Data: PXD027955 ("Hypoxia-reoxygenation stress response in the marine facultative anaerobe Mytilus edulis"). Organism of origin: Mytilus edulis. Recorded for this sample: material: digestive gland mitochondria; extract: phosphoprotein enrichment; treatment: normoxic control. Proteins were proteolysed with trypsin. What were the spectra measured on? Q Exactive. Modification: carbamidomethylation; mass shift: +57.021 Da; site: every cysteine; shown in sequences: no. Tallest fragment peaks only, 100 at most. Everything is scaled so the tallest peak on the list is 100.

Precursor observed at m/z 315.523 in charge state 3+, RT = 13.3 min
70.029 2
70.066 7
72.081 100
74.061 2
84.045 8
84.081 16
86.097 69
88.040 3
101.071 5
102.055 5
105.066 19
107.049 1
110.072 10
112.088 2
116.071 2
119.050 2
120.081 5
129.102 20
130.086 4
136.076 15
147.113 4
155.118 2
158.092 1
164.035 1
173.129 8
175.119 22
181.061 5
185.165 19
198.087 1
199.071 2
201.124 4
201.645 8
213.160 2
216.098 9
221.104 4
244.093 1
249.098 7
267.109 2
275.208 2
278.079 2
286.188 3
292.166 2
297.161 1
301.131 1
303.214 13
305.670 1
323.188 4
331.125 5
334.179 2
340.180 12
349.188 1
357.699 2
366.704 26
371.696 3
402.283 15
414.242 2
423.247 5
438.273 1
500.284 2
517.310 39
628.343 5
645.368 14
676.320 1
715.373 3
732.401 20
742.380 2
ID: VLSQDVKR (firm, 99%)
Molecular formula: C40H73N13O13
Share of listed intensity explained: 74%
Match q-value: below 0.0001
Source protein: RDX (MEDL_36806, A0A8S3T3C9)
Position in protein: 65-72
Taxon: Mytilus edulis
Observed mass: 943.547 Da
Stretches of unproven order: none
Ions assigned:
immonium V: 72.081
immonium L/I: 86.097
y4: 517.310
y6^2: 366.704
y1: 175.119
y6: 732.401
a2: 185.165
immonium K-17: 84.081
y3: 402.283
y5: 645.368
y2: 303.214
internal-SQ: 216.098
y3^2: 201.645
immonium Q-17: 84.045
internal-LS-28: 173.129
y5-17: 628.343
y7^2: 423.247
internal-SQD: 331.125
immonium Q: 101.071
y5^2: 323.188
internal-LS: 201.124
y6-17: 715.373
immonium D: 88.040
y2-17: 286.188
b2: 213.160
y4-17: 500.284
y7-18^2: 414.242
y6-18^2: 357.699
immonium R-17: 112.088
internal-QD: 244.093
internal-SQ-18: 198.087
y1-17: 158.092